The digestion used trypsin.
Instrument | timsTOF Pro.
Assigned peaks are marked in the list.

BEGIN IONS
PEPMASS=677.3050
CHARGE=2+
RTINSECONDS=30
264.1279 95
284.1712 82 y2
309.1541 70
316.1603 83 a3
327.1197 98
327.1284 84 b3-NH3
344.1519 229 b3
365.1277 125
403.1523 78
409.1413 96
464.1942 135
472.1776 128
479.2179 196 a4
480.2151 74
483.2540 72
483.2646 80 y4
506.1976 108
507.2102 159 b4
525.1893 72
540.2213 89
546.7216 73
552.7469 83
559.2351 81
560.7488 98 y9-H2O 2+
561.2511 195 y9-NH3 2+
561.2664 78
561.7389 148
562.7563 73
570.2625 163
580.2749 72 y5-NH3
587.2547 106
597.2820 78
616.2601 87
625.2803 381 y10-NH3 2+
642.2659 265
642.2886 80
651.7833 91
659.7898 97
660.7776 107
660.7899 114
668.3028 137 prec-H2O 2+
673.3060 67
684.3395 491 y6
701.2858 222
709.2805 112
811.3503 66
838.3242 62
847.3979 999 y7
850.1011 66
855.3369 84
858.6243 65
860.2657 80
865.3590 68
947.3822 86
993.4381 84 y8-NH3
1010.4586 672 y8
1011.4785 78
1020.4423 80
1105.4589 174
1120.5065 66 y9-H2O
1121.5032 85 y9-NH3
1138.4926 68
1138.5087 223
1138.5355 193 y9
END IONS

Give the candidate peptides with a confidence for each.
SQQYYSNAQHK
Estimated probability: 99%

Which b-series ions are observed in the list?
b3 and b4.

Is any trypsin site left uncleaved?
The peptide contains none.